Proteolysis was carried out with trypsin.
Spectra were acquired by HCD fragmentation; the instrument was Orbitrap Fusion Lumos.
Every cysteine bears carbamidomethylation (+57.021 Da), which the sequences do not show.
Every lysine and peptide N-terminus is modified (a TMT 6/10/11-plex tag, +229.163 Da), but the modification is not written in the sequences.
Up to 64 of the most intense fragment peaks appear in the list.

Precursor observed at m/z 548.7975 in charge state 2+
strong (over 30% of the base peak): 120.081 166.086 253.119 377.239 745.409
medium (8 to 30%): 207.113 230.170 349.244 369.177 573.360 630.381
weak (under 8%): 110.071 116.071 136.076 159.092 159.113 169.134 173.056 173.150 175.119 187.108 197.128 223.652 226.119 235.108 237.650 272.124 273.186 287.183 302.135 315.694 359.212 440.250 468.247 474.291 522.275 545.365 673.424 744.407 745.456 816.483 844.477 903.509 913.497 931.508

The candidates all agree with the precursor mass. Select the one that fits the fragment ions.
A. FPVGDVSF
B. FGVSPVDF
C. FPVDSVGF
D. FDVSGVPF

Candidate A. b and y ions with a match: 9 for A, 4 for B, 5 for C and 3 for D.

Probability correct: 99%
Explained peaks: b5+ (745.41) | y1+ (166.09) | b1+ (377.24) | imm F (120.08) | y2+ (253.12) | whole tag (230.17) | a1+ (349.24) | b3+ (573.36) | int PVGD (369.18) | b4+ (630.38) | b6+ (844.48) | int VS (187.11) | b2+ (474.29) | y2-H2O+ (235.11) | a6+ (816.48) | a3+ (545.37) | b7+ (931.51) | int GD (173.06) | int PV-CO (169.13) | b7-H2O+ (913.50) | int PV (197.13) | int VS-CO (159.11) | int VGD (272.12) | a7+ (903.51) | int DVS (302.14) | int PVGDV (468.25)